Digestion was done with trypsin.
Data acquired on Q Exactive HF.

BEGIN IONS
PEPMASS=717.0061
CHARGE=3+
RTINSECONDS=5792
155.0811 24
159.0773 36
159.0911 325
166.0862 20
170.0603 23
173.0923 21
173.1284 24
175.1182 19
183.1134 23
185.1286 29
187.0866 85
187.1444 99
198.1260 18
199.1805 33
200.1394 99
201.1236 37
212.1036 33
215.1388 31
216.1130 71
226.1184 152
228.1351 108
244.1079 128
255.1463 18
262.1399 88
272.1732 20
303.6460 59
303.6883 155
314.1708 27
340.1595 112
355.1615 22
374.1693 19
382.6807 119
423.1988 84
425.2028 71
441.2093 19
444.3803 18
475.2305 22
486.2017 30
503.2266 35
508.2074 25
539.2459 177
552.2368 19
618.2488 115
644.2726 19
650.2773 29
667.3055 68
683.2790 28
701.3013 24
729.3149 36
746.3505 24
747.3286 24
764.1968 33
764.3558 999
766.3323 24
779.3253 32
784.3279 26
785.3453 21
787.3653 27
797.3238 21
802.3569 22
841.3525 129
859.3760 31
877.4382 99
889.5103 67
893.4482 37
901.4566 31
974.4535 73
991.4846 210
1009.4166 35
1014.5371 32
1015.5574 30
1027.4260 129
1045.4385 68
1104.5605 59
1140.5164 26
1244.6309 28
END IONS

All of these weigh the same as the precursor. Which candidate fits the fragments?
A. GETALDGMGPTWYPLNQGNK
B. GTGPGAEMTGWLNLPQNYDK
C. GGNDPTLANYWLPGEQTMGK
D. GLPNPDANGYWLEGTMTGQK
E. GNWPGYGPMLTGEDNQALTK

(B)
Matches (b and y ions) = 0 for A, 13 for B, 0 for C, 0 for D and 0 for E.

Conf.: 0.99
Annotation: 155.0811 [GP internal] | 159.0773 [b2] | 159.0911 [immonium W] | 200.1394 [LN-CO internal] | 212.1036 [GPG internal] | 216.1130 [GW-CO internal] | 226.1184 [PQ internal] | 228.1351 [LN internal] | 244.1079 [GW internal] | 262.1399 [y2] | 340.1595 [PQN internal] | 355.1615 [PGAE internal] | 374.1693 [y6-NH3(2+)] | 382.6807 [y6(2+)] | 423.1988 [b6-H2O] | 425.2028 [y3] | 441.2093 [b6] | 486.2017 [PGAEM internal] | 503.2266 [PQNY internal] | 539.2459 [y4] | 552.2368 [b7-H2O] | 618.2488 [PQNYD internal] | 650.2773 [y5-NH3] | 667.3055 [y5] | 683.2790 [b8-H2O] | 701.3013 [b8] | 746.3505 [y6-H2O] | 747.3286 [y6-NH3] | 764.3558 [y6] | 784.3279 [b9-H2O] | 841.3525 [b10-H2O] | 877.4382 [y7] | 974.4535 [y8-NH3] | 991.4846 [y8] | 1027.4260 [b11-H2O] | 1045.4385 [b11] | 1104.5605 [y9] | 1140.5164 [b12-H2O]